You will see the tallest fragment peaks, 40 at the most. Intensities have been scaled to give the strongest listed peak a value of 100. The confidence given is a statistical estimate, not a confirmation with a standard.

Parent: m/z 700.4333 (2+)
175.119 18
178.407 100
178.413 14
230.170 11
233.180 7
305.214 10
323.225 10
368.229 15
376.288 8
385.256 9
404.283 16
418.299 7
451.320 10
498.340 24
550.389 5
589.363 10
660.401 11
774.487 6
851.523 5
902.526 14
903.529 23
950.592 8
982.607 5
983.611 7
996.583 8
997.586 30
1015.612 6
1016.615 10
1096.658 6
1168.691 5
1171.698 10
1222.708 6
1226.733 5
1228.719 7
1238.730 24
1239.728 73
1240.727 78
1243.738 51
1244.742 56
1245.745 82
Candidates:
#1 (tmtpro)-VGQALELPLR (prob. 0.99)
Mods: a TMTpro tag on the N-terminus; Molecular formula: C57[13C]7H111N15[15N]2O17; Calculated monoisotopic mass: 1398.8519 Da; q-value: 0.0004; Neutral mass: 1398.852 Da; Order not fixed by the main ion series: G2-Q3, L5-E6, P8-L9
Peak annotations:
mz,ion
175.12,y1
305.21,intact tag
368.23,y3-NH3
376.29,a1
385.26,y3
404.28,b1
498.34,y4
589.36,b3
660.40,b4
902.53,b6
996.58,y9
1015.61,b7

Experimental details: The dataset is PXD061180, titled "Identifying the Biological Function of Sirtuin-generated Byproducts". Sampled organism(s): Homo sapiens. Sample conditions: strain: HCT116; material: cell lysate; extract: soluble fraction after 48-58 °C heat gradient; multiplexed treatments: water control, O-acetyl-ADP-ribose, ADP-ribose, nicotinamide, NAD, AMP (1 mM each). The proteins were cleaved with trypsin. Spectra from Orbitrap Fusion Lumos, fragmentation method HCD.